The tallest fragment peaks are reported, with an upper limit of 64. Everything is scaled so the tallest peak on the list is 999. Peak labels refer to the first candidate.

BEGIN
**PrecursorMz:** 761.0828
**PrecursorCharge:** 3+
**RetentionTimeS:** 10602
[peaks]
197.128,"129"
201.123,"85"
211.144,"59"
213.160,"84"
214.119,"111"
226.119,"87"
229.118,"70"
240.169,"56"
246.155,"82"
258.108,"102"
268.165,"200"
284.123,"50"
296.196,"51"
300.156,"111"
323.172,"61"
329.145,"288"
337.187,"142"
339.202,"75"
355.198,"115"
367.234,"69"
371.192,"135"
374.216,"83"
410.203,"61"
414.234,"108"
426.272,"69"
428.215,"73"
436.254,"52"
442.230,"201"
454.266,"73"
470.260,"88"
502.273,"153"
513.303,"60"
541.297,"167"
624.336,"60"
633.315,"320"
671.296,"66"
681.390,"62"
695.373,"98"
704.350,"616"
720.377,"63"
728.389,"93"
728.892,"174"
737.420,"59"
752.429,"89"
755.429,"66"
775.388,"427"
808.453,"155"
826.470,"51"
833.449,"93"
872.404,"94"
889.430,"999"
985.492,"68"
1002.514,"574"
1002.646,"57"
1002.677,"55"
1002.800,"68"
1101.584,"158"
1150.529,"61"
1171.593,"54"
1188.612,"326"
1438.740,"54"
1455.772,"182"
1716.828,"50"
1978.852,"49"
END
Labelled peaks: 246.155 -> y2 +AR | 374.216 -> y3 +Q | 502.273 -> y4 +Q | 633.315 -> y5 +M | 704.350 -> y6 +A | 775.388 -> y7 +A | 889.430 -> y8 +N | 1002.514 -> y9 +I | 1101.584 -> y10 +V | 1188.612 -> y11 +S | 1455.772 -> y14 +PGL | 728.389 -> y14^2+ | 214.119 -> b3 +AAA | 329.145 -> b4 +D | 442.230 -> b5 +I | 541.297 -> b6 +V | 755.429 -> b8 +LT | 826.470 -> b9 +A | 872.404 -> y8-NH3 | 985.492 -> y9-NH3 | 1171.593 -> y11-NH3 | 1438.740 -> y14-NH3 | 737.420 -> b8-H2O | 808.453 -> b9-H2O | 414.234 -> a5 | 513.303 -> a6 | 201.123 -> LS internal | 213.160 -> IV internal | 226.119 -> APG internal | 229.118 -> DI internal | 258.108 -> AAD internal | 268.165 -> PGL internal | 300.156 -> ADI internal | 339.202 -> APGL internal | 355.198 -> PGLS internal | 371.192 -> AADI internal | 454.266 -> PGLSV internal
Sequence: AAADIVLTAPGLSVINAAMQQAR - confident, 99%
Mods: none
Monoisotopic mass: 2280.2260 Da
Explained intensity: 77%
Backbone bonds with an ion: 16 of 22
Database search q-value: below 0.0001
Protein's organism: Chlorobaculum tepidum
Residues whose order the peaks leave open: L7-T8, P10-L12, A22-R23

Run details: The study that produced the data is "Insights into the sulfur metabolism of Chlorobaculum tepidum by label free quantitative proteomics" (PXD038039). The sample is from Chlorobaculum tepidum TLS. Sample details: material: whole cell lysate; time: 40 hours post incubation. Proteins were subjected to digestion with trypsin. The data were collected using HCD fragmentation.